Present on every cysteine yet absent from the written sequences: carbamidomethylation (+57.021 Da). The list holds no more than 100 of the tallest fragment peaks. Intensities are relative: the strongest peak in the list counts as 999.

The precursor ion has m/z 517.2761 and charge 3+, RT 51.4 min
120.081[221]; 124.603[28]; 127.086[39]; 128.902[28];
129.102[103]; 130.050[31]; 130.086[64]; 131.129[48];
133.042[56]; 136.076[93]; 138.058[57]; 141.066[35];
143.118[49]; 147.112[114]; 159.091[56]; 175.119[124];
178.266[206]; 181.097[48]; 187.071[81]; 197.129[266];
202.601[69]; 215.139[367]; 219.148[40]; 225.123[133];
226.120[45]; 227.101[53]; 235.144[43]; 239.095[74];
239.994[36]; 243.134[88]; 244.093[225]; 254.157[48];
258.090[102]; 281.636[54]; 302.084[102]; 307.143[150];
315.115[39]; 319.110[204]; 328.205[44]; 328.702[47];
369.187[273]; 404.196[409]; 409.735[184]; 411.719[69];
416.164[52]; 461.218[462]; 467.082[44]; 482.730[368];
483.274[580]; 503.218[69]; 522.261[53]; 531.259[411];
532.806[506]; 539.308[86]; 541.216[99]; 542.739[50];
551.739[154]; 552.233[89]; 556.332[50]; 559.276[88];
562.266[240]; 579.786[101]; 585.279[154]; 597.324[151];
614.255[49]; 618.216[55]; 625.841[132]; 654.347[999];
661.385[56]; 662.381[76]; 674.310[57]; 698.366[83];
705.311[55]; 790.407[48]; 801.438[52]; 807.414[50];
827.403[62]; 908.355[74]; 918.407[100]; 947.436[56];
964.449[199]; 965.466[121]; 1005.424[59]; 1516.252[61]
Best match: ELGGEVFYVGPARR, probability 0.99
Modified residues: none
Precursor mass error: +1.0 ppm
Species: Mus musculus
Precursor neutral mass: 1548.806 Da
Order taken from the database: E1-L2, G10-R13
Annotated peaks: 654.347 -> y12 2+, 483.274 -> y8 2+, 532.806 -> y9 2+, 215.139 -> a2, 244.093 -> GGE internal, 120.081 -> imm. F, 409.735 -> y7 2+, 585.279 -> b6, 597.324 -> y10 2+, 225.123 -> b2-H2O, 625.841 -> y11 2+, 175.119 -> y1, 136.076 -> imm. Y, 243.134 -> b2, 539.308 -> y5-NH3, 801.438 -> y7-NH3, 556.332 -> y5, 226.120 -> GPA internal, 328.205 -> y6 2+

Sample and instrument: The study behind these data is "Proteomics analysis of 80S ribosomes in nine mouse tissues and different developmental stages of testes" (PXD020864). Sample species: Mus musculus. Sample conditions: material: brain; time: adult; extract: 80S ribosome (monosome) proteins. The digesting enzyme was trypsin. Fragment spectra were generated by HCD and measured on Orbitrap Fusion Lumos.